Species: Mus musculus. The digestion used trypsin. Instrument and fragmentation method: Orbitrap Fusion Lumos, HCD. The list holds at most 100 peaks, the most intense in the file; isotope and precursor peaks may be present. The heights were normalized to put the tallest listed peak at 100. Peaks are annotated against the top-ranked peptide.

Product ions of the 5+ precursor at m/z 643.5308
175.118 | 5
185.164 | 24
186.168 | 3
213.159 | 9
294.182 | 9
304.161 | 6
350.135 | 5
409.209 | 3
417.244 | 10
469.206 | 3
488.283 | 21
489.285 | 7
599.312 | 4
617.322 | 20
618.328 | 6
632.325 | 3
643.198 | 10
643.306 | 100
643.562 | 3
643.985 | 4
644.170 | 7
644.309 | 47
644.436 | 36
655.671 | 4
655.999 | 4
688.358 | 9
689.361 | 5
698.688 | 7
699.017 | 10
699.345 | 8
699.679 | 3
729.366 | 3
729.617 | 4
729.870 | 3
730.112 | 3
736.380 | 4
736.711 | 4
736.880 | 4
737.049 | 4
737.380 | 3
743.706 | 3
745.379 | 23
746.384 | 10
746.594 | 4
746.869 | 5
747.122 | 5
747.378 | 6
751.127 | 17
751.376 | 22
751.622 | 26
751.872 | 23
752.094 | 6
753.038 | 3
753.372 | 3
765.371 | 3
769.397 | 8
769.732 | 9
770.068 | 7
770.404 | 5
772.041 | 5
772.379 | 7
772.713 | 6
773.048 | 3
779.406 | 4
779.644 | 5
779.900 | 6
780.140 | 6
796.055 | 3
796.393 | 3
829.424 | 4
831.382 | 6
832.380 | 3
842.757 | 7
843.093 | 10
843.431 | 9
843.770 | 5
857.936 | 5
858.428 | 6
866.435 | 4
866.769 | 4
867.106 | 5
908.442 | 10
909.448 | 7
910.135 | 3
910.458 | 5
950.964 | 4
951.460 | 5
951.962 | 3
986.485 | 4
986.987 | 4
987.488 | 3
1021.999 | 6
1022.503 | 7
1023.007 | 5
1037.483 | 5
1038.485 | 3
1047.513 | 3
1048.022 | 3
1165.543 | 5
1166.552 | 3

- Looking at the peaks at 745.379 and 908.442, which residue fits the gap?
  For a gap of 163.063, the match is tyrosine (Y), with residue mass 163.063.

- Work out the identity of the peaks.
  m/z 175.118: y1 +R
m/z 304.161: y2 +E
m/z 417.244: y3 +L
m/z 488.283: y4 +A
m/z 617.322: y5 +E
m/z 688.358: y6 +A
m/z 745.379: y7 +G
m/z 908.442: y8 +Y
m/z 1037.483: y9 +E
m/z 1165.543: y11 +GA
m/z 765.371: y15^2
m/z 857.936: y17^2 +GK
m/z 950.964: y18^2 +W
m/z 986.485: y19^2 +A
m/z 1021.999: y20^2 +A
m/z 910.135: y26^3
m/z 213.159: b2 +VL
m/z 729.366: b7
m/z 769.397: b23^3
m/z 842.757: b25^3 +YG
m/z 866.435: b26^3 +A
m/z 599.312: y5-H2O
m/z 185.164: a2
m/z 350.135: int EYG
m/z 186.168: a2 iso1
m/z 489.285: y4 iso1
m/z 618.328: y5 iso1
m/z 689.361: y6 iso1
m/z 746.384: y7 iso1
m/z 769.732: b23^3 iso1
m/z 770.068: b23^3 iso2
m/z 770.404: b23^3 iso3
m/z 843.093: b25^3 iso1
m/z 843.431: b25^3 iso2
m/z 843.770: b25^3 iso3
m/z 866.769: b26^3 iso1
m/z 867.106: b26^3 iso2
m/z 909.448: y8 iso1
m/z 910.458: y8 iso2
m/z 951.460: y18^2 iso1
m/z 951.962: y18^2 iso2
m/z 986.987: y19^2 iso1
m/z 987.488: y19^2 iso2
m/z 1022.503: y20^2 iso1
m/z 1023.007: y20^2 iso2
m/z 1038.485: y9 iso1
m/z 1166.552: y11 iso1

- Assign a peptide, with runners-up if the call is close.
  VLSGEDKSNIKAAWGKIGGHGAEYGAEALER, very high

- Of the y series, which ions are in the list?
  y1, y2, y3, y4, y5, y6, y7, y8, y9, y11, y15, y17, y18, y19, y20 and y26.